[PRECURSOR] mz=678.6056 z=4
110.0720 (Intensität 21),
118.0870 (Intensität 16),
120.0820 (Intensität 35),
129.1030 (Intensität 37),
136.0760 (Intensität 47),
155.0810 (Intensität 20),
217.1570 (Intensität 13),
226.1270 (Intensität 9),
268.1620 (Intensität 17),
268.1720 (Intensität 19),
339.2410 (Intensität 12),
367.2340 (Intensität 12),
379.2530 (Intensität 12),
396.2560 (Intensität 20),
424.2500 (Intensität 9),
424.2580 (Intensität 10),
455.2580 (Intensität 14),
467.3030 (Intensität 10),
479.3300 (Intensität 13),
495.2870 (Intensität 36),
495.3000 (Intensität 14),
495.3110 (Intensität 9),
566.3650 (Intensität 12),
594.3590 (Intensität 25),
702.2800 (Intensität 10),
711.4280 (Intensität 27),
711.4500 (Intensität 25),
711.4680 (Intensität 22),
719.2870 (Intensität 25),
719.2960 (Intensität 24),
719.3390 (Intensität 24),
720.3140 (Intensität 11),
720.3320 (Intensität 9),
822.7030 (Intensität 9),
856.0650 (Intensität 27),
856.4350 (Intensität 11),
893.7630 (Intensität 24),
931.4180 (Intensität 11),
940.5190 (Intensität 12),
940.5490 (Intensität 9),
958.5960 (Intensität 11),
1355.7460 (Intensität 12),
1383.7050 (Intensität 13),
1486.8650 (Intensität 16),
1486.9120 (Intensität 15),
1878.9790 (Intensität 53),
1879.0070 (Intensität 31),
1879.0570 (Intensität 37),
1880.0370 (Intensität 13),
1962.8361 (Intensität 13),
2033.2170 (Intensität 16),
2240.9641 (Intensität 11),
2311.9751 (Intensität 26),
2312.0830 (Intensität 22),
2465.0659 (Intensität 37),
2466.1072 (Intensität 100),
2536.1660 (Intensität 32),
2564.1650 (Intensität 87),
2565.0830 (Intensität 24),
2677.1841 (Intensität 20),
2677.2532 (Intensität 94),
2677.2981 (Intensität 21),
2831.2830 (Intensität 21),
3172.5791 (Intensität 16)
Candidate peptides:
* KKVVVYLQKLDTAYDDLGNSGHFT [0.60]
* something unlisted [0.40]
Peak assignments:
110.0720 (Intensität 21) = imm H,
118.0870 (Intensität 16) = unknown,
120.0820 (Intensität 35) = imm F,
129.1030 (Intensität 37) = b2(2+),
136.0760 (Intensität 47) = imm Y,
155.0810 (Intensität 20) = unknown,
217.1570 (Intensität 13) = unknown,
226.1270 (Intensität 9) = unknown,
268.1620 (Intensität 17) = unknown,
268.1720 (Intensität 19) = unknown,
339.2410 (Intensität 12) = b3-NH3,
367.2340 (Intensität 12) = unknown,
379.2530 (Intensität 12) = unknown,
396.2560 (Intensität 20) = unknown,
424.2500 (Intensität 9) = unknown,
424.2580 (Intensität 10) = unknown,
455.2580 (Intensität 14) = unknown,
467.3030 (Intensität 10) = unknown,
479.3300 (Intensität 13) = unknown,
495.2870 (Intensität 36) = unknown,
495.3000 (Intensität 14) = unknown,
495.3110 (Intensität 9) = unknown,
566.3650 (Intensität 12) = unknown,
594.3590 (Intensität 25) = unknown,
702.2800 (Intensität 10) = unknown,
711.4280 (Intensität 27) = unknown,
711.4500 (Intensität 25) = unknown,
711.4680 (Intensität 22) = unknown,
719.2870 (Intensität 25) = unknown,
719.2960 (Intensität 24) = unknown,
719.3390 (Intensität 24) = unknown,
720.3140 (Intensität 11) = unknown,
720.3320 (Intensität 9) = unknown,
822.7030 (Intensität 9) = unknown,
856.0650 (Intensität 27) = unknown,
856.4350 (Intensität 11) = unknown,
893.7630 (Intensität 24) = unknown,
931.4180 (Intensität 11) = unknown,
940.5190 (Intensität 12) = b16(2+),
940.5490 (Intensität 9) = unknown,
958.5960 (Intensität 11) = unknown,
1355.7460 (Intensität 12) = unknown,
1383.7050 (Intensität 13) = unknown,
1486.8650 (Intensität 16) = unknown,
1486.9120 (Intensität 15) = b13,
1878.9790 (Intensität 53) = unknown,
1879.0070 (Intensität 31) = unknown,
1879.0570 (Intensität 37) = unknown,
1880.0370 (Intensität 13) = b16,
1962.8361 (Intensität 13) = unknown,
2033.2170 (Intensität 16) = unknown,
2240.9641 (Intensität 11) = unknown,
2311.9751 (Intensität 26) = unknown,
2312.0830 (Intensität 22) = unknown,
2465.0659 (Intensität 37) = unknown,
2466.1072 (Intensität 100) = unknown,
2536.1660 (Intensität 32) = unknown,
2564.1650 (Intensität 87) = unknown,
2565.0830 (Intensität 24) = unknown,
2677.1841 (Intensität 20) = unknown,
2677.2532 (Intensität 94) = unknown,
2677.2981 (Intensität 21) = unknown,
2831.2830 (Intensität 21) = unknown,
3172.5791 (Intensität 16) = unknown

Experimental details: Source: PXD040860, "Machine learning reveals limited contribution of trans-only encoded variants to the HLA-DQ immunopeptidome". Biological source: Homo sapiens. Sample conditions: run type: fraction series; strain: IHW09090; material: HLA-homozygous B lymphoblastoid cells; medium: RPMI with 15% fetal bovine serum and sodium pyruvate; extract: HLA-DQ-bound peptides (SPVL3 antibody affinity eluate); fraction: RP-HPLC fraction 23. Proteolytic digestion was not part of the sample preparation. Measured on TripleTOF 5600.